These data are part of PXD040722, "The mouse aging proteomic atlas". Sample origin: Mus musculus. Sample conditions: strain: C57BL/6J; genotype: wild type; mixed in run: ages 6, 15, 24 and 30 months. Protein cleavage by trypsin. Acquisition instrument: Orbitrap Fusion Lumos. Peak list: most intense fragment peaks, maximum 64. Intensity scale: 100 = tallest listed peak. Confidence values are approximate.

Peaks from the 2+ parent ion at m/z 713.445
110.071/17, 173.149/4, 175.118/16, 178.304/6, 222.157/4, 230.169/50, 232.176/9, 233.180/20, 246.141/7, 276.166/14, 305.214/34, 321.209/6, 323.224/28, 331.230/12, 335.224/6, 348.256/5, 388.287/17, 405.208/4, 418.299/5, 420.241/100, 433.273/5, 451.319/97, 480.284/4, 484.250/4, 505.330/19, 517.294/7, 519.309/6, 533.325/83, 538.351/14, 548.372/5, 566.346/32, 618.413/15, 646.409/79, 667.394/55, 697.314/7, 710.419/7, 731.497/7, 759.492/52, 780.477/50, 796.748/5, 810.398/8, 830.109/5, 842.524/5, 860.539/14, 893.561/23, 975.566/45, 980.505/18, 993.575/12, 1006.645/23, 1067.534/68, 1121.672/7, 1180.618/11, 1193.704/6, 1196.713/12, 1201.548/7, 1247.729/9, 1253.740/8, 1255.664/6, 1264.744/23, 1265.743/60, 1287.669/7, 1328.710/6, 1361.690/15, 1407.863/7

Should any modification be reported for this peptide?
Yes, this peptide carries a TMTpro tag on the N-terminus and a TMTpro tag on K7.

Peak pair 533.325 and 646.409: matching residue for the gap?
The two peaks differ by 113.084; this matches leucine or isoleucine (L/I), residue mass 113.084.

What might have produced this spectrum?
[+304.2071]-DIILTDK[+304.2071]
Conf.: 99%

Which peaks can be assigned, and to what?
451.319 -> y1 +K[+304.2071], 566.346 -> y2 +D, 667.394 -> y3 +T, 780.477 -> y4 +L, 893.561 -> y5 +I, 1006.645 -> y6 +I, 420.241 -> b1 +[+304.2071]-D, 533.325 -> b2 +I, 646.409 -> b3 +I, 759.492 -> b4 +L, 860.539 -> b5 +T, 975.566 -> b6 +D, 842.524 -> b5-H2O, 505.330 -> a2, 618.413 -> a3, 731.497 -> a4, 305.214 -> cleaved tag

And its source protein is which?
Dihydroxyacetone phosphate acyltransferase (Gnpat, P98192), residues 554 to 560.